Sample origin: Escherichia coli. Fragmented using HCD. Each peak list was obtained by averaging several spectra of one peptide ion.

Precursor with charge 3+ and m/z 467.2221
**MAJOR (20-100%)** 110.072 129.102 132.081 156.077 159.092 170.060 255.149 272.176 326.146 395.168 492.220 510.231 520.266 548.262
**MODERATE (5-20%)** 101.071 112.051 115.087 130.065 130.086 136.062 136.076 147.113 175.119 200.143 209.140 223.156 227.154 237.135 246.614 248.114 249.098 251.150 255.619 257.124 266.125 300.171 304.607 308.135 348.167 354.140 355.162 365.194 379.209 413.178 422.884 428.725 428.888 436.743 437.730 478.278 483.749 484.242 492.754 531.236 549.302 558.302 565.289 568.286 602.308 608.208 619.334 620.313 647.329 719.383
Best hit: WLQHVKPS(ph)STH
ID confidence: leaning
Other candidates: WLQHVKPSS(ph)TH (doubtful); WLQHVKPSST(ph)H (doubtful)
Protein match: Histidine/lysine/arginine/ornithine transport system permease protein HisM (hisM, P0AEU3)
Position in protein: 228-238
Species: Escherichia coli
Annotated peaks for the first candidate: 101.07 Imm-Q | 110.07 Imm-H | 156.08 y1 | 159.09 Imm-W | 209.14 internal-HV-28 | 237.14 internal-HV | 255.62 y5-98^2 | 257.12 y2 | 266.13 internal-QH | 272.18 a2 | 300.17 b2 | 304.61 y5^2 | 326.15 y3-18 | 365.19 internal-QHV | 379.21 internal-LQH | 413.18 y4-98 | 436.74 b7-17^2 | 437.73 y8-98^2 | 478.28 internal-LQHV | 492.22 internal-VKPS(ph) | 510.23 y5-98 | 548.26 b4-17 | 558.30 y10-98^2 | 565.29 b4 | 608.21 y5 | 647.33 b5-17